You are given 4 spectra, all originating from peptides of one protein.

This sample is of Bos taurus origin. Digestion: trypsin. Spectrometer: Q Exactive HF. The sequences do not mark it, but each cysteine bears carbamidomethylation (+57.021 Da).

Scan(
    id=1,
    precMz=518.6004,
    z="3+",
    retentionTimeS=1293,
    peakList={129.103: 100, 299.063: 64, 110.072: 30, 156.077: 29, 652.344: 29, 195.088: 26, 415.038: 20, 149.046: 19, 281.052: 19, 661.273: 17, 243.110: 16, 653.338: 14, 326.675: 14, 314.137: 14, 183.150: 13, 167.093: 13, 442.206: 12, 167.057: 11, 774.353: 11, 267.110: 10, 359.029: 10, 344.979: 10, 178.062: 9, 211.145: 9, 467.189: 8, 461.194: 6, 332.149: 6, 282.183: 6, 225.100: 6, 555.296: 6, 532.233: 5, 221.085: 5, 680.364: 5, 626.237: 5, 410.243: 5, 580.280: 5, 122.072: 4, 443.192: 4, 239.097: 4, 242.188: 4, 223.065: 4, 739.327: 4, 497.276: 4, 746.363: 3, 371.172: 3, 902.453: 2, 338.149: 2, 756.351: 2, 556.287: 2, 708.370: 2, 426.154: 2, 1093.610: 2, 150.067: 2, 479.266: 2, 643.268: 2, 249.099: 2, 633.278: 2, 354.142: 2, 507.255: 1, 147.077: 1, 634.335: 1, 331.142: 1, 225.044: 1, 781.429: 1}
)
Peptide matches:
#1 GHHEAELKPLAQSH: 0.99
Assignments: 110.072 imm(H), 156.077 y1, 652.344 y6, 195.088 b2, 661.273 b6, 243.110 y2, 326.675 y6^2, 314.137 b3-H2O, 167.093 a2, 442.206 y4, 774.353 b7, 467.189 int HEAE, 461.194 b4, 332.149 b3, 282.183 int PLA, 225.100 y2-H2O, 555.296 y5, 532.233 b5, 680.364 y12^2, 410.243 int PLAQ, 497.276 int PLAQS, 746.363 a7, 371.172 y3, 902.453 b8, 338.149 int HEA, 756.351 b7-H2O, 1093.610 y10, 643.268 b6-H2O, 633.278 a6, 354.142 y3-NH3, 634.335 y6-H2O, 331.142 b6^2

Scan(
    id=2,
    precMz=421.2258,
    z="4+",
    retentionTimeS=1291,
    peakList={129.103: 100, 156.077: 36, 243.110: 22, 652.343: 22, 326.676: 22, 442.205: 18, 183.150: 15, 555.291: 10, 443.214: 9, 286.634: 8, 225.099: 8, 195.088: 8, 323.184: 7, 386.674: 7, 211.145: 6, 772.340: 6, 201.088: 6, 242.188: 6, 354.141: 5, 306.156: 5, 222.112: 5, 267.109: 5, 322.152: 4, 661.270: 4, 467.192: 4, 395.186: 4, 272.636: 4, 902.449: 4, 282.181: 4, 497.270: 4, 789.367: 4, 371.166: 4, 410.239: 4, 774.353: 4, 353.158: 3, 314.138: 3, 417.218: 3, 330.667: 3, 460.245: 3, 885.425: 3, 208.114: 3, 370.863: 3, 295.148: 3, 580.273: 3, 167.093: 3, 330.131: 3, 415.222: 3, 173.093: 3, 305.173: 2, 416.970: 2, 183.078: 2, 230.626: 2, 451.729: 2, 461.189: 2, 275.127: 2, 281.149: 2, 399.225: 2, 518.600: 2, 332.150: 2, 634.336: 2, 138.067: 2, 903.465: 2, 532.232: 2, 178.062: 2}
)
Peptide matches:
#1 KGHHEAELKPLAQSH: 0.99
Assignments: 156.077 y1, 243.110 y2, 652.343 y6, 326.676 y6^2, 442.205 y4, 183.150 int PL-CO, 555.291 y5, 443.214 b4-NH3, 286.634 b5-NH3^2, 225.099 y2-H2O, 195.088 int GH, 323.184 b3, 386.674 b7-NH3^2, 211.145 int PL, 772.340 b7-NH3, 201.088 int EA, 242.188 int LK, 354.141 y3-NH3, 306.156 b3-NH3, 222.112 b4-NH3^2, 267.109 int HE, 322.152 b6-NH3^2, 467.192 int HEAE, 395.186 b7^2, 902.449 b8, 282.181 int PLA, 497.270 int PLAQS, 789.367 b7, 371.166 y3, 410.239 int PLAQ, 353.158 y3-H2O, 417.218 prec-NH3^4 M+1, 330.667 b6^2, 460.245 b4, 885.425 b8-NH3, 295.148 b5^2, 167.093 int GH-CO, 330.131 int EAE, 173.093 int EA-CO, 305.173 b3-H2O, 416.970 prec-NH3^4, 183.078 int EA-H2O, 230.626 b4^2, 451.729 b8^2, 461.189 int GHHE, 275.127 int HH, 518.600 y14^3, 332.150 int GHH, 634.336 y6-H2O, 138.067 y1-H2O

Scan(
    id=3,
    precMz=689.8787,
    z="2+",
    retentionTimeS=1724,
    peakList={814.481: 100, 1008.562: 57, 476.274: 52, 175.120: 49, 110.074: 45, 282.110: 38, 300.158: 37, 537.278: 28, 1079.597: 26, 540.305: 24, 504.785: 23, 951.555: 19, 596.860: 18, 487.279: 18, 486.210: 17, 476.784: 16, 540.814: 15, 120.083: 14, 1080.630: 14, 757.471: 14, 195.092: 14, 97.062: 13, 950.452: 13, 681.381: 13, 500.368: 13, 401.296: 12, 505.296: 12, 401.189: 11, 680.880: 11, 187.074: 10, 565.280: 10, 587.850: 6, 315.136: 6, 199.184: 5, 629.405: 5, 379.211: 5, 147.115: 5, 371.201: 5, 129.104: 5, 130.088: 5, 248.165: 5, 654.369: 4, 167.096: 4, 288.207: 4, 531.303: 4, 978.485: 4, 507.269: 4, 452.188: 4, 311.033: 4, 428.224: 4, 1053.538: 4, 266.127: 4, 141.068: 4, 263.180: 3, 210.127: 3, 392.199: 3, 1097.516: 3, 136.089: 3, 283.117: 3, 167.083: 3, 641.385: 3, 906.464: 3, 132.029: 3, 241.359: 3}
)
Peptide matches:
#1 ADIAGHGQEVLIR: 0.99
Assignments: 814.481 y7, 1008.562 y9, 476.274 y8^2, 175.120 y1, 110.074 imm(H), 300.158 b3, 537.278 b11-H2O^2, 1079.597 y10, 540.305 y10^2, 504.785 y9^2, 951.555 y8, 596.860 y11^2, 757.471 y6, 681.381 prec-H2O^2 M+1, 500.368 y4, 401.296 y3, 680.880 prec-H2O^2, 187.074 b2, 565.280 b6, 587.850 y11-H2O^2, 629.405 y5, 379.211 int IAGH, 371.201 b4, 654.369 y12^2, 288.207 y2, 531.303 y10-H2O^2, 978.485 b10, 428.224 b5, 266.127 int AGH

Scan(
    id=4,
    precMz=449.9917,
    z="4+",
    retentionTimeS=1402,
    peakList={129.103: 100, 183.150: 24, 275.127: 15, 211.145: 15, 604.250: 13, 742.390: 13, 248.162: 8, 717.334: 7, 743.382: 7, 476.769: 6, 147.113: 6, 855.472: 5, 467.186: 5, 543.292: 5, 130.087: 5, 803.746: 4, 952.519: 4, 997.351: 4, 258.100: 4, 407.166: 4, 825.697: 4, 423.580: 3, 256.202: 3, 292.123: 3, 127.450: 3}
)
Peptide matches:
#1 HHEAELKPLAQSHATK: 0.99
Assignments: 129.103 y1-H2O, 275.127 b2, 604.250 b5, 742.390 y7, 248.162 y2, 717.334 b6, 476.769 y9^2, 147.113 y1, 855.472 y8, 543.292 y5, 130.087 y1-NH3, 952.519 y9

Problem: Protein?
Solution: Myoglobin (MB, P68082, Equus caballus).

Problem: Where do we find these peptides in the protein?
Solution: ADIAGHGQEVLIR (20-32), KGHHEAELKPLAQSH (80-94), GHHEAELKPLAQSH (81-94), HHEAELKPLAQSHATK (82-97).

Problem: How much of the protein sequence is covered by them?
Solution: The sequence coverage is 31 of 154 residues, equal to 20%.